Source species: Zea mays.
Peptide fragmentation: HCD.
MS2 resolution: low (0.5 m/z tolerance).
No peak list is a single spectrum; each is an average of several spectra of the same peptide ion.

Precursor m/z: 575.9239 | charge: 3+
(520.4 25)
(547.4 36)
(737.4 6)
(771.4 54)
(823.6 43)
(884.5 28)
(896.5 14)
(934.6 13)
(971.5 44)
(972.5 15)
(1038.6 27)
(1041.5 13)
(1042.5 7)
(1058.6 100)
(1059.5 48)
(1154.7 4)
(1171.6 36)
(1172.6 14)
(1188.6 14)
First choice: MMEYLSSLNHEDTR
ID confidence: high, 90%
Mods: none; Cleavages seen: 6 of 13; Residues whose order the peaks leave open: M1-Y4, N9-H10, E11-R14
Fragment matches: y9 = 1058.6, y6 = 771.4, y9 13C = 1059.5, y8 = 971.5, y10 = 1171.6, y7 = 884.5, y4 = 520.4, y8 13C = 972.5, y10 13C = 1172.6, b10-H2O = 1188.6, y9-NH3 or a9 = 1041.5, b6-H2O = 737.4, y10-NH3 = 1154.7